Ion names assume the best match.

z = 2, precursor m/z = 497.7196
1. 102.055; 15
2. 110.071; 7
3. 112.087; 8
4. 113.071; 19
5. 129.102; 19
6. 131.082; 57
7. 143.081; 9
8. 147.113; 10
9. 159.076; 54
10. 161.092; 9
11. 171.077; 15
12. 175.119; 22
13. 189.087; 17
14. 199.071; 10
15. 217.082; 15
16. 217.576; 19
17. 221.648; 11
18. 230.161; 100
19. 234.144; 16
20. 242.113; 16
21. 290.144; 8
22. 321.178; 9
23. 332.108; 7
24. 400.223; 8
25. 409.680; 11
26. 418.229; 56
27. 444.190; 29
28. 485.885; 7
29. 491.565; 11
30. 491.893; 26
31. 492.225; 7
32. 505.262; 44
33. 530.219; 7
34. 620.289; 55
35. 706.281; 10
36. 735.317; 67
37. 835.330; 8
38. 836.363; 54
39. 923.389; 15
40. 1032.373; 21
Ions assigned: 735.317 (y(7)+); 131.082 (a(2)+); 418.229 (y(4)+); 620.289 (y(6)+); 836.363 (y(8)+); 159.076 (b(2)+); 505.262 (y(5)+); 129.102 (y(1)-H2O+); 189.087 (internal ST); 242.113 (b(3)-H2O+); 234.144 (y(2)+); 217.082 (internal TD); 923.389 (y(9)+); 171.077 (internal ST-H2O); 409.680 (y(8)-H2O++); 147.113 (y(1)+); 199.071 (internal TD-H2O); 161.092 (internal ST-CO); 321.178 (y(3)+); 400.223 (y(4)-H2O+); 332.108 (internal TDN(+0.98))
Shortlist:
1. ASTDN(+0.98)SPSSK - 99%
PTMs: deamidation on N5
Molecular formula: C38H63N11O20
Theoretical neutral mass: 993.4251 Da
Precursor error: -0.4 ppm
Explained intensity: 62%
Bonds covered: 9 of 9
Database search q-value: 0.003
Species: Homo sapiens
Precursor neutral mass: 993.425 Da

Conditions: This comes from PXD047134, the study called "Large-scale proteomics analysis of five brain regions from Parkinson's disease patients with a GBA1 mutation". Organism: Homo sapiens. Sample conditions: material: brain tissue; clinical group: idiopathic Parkinson's disease. Enzymatic digestion was performed using trypsin. Recorded with HCD fragmentation (instrument: Q Exactive HF).